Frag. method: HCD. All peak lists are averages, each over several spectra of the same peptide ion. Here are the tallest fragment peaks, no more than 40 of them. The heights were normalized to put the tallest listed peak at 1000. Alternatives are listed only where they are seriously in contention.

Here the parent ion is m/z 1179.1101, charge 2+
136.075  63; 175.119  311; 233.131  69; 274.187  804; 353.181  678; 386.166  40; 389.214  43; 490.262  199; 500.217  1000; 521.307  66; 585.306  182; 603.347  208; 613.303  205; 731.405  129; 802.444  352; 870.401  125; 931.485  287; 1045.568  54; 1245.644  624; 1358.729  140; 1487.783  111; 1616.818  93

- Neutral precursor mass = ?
  2356.206 Da, the result of (m/z minus 1.00728) times 2.

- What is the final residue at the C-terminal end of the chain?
  It is arginine (R).

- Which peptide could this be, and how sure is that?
  QLQMIQEQISNLEAQITDVR - 0.99

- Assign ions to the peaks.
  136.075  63 [n/a]; 175.119  311 [y1]; 233.131  69 [n/a]; 274.187  804 [y2]; 353.181  678 [b3-NH3]; 386.166  40 [QEQ internal]; 389.214  43 [y3]; 490.262  199 [y4]; 500.217  1000 [n/a]; 521.307  66 [n/a]; 585.306  182 [n/a]; 603.347  208 [y5]; 613.303  205 [n/a]; 731.405  129 [y6]; 802.444  352 [y7]; 870.401  125 [n/a]; 931.485  287 [y8]; 1045.568  54 [n/a]; 1245.644  624 [y11]; 1358.729  140 [y12]; 1487.783  111 [n/a]; 1616.818  93 [n/a]

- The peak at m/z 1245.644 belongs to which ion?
  For m/z 1245.644, the assignment is y11: the last 11 residues (SNLEAQITDVR), charge 1+.

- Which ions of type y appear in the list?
  y1, y2, y3, y4, y5, y6, y7, y8, y11 and y12.

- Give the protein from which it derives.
  Keratin, type I cytoskeletal 9 (KRT9, P35527), residues 408 to 427.